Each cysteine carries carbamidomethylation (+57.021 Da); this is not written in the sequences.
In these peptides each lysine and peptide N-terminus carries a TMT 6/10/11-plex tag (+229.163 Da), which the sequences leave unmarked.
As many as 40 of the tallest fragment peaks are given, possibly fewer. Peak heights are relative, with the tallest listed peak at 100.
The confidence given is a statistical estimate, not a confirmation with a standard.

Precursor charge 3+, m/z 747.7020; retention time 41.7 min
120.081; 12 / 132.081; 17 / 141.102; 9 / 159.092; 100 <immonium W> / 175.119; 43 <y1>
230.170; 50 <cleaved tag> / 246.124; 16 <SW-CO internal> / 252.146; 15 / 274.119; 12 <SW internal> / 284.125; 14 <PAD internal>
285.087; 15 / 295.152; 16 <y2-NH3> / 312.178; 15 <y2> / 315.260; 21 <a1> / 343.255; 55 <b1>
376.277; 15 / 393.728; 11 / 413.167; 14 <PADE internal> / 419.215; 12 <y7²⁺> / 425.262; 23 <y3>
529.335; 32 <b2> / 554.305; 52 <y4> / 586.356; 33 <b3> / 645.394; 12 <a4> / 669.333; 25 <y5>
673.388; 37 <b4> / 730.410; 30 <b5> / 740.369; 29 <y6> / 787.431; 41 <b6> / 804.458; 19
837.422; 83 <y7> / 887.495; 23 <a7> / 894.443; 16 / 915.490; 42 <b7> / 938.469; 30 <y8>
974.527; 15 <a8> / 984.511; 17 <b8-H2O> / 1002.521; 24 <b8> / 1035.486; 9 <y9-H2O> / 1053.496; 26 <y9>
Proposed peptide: LWGSGGQSWDTPADELHR [firm, 99%]
PTMs: only the fixed ones | Molecular formula: C96[13C]4H146N27[15N]O31 | Calculated mass: 2240.0813 Da | Matched intensity: 88% | Bonds covered: 17 of 17 | Precursor neutral mass: 2240.084 Da

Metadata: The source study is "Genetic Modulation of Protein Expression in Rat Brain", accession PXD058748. Taxon: Rattus norvegicus. Cleaved with trypsin. The instrument was Orbitrap Fusion, and the fragmentation method was HCD.